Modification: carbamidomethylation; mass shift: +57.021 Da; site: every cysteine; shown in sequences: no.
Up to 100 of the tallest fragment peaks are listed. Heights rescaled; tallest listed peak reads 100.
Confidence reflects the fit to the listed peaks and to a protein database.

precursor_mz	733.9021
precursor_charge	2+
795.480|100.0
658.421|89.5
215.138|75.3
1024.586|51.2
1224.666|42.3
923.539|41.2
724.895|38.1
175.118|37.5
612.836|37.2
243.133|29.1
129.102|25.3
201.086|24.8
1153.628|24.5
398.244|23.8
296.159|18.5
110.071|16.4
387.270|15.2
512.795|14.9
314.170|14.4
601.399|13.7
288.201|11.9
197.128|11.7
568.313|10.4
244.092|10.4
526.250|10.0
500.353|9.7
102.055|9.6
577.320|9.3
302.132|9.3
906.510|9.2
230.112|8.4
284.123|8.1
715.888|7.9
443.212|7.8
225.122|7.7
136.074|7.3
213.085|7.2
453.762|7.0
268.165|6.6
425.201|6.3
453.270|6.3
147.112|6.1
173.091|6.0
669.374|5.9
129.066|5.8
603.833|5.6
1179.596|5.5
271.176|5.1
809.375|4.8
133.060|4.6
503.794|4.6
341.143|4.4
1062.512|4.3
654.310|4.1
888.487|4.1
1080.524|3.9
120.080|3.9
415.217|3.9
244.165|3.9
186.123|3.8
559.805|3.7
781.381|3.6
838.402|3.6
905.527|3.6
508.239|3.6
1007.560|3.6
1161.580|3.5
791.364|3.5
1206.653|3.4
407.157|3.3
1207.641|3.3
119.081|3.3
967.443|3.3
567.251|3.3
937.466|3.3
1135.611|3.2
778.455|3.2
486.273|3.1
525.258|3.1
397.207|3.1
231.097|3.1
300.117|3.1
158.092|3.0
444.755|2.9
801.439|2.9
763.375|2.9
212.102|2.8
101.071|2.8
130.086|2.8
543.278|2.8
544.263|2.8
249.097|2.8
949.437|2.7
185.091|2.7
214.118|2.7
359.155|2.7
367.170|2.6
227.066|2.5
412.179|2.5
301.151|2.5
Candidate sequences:
  EIAETQHGTIVIR (firm, 99%)
Modified residues: none
Precursor mass error: +0.5 ppm
Explained intensity: 85%
Bonds covered: 12 of 12
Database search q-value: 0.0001
Order not shown by the fragments: none
Fragment matches:
101.071 imm. Q
102.055 a(1)
110.071 imm. H
158.092 y(1)-NH3
173.091 int AE-CO
175.118 y(1)
201.086 int AE
212.102 int TQ-H2O
213.085 int ET-H2O
215.138 a(2)
225.122 b(2)-H2O
230.112 int TQ
231.097 int ET
243.133 b(2)
271.176 y(2)-NH3
284.123 int AET-H2O
288.201 y(2)
296.159 b(3)-H2O
302.132 int AET
314.170 b(3)
341.143 int ETQ-H2O
359.155 int ETQ
367.170 int TQH
387.270 y(3)
398.244 y(7)++
415.217 a(4)
425.201 b(4)-H2O
443.212 b(4)
453.270 y(8)-H2O++
453.762 y(8)-NH3++
500.353 y(4)
503.794 y(9)-H2O++
512.795 y(9)++
526.250 b(5)-H2O
544.263 b(5)
568.313 y(10)-H2O++
577.320 y(10)++
601.399 y(5)
603.833 y(11)-H2O++
612.836 y(11)++
654.310 b(6)-H2O
658.421 y(6)
669.374 y(12)++
724.895 parent-H2O++
778.455 y(7)-NH3
781.381 a(7)
791.364 b(7)-H2O
795.480 y(7)
809.375 b(7)
905.527 y(8)-H2O
906.510 y(8)-NH3
923.539 y(8)
949.437 b(9)-H2O
967.443 b(9)
1007.560 y(9)-NH3
1024.586 y(9)
1062.512 b(10)-H2O
1080.524 b(10)
1135.611 y(10)-H2O
1153.628 y(10)
1161.580 b(11)-H2O
1179.596 b(11)
1206.653 y(11)-H2O
1207.641 y(11)-NH3
1224.666 y(11)

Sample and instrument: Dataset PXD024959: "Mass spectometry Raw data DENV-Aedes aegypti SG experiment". Species listed for the study: Aedes aegypti and Dengue virus. The proteins underwent trypsin digestion.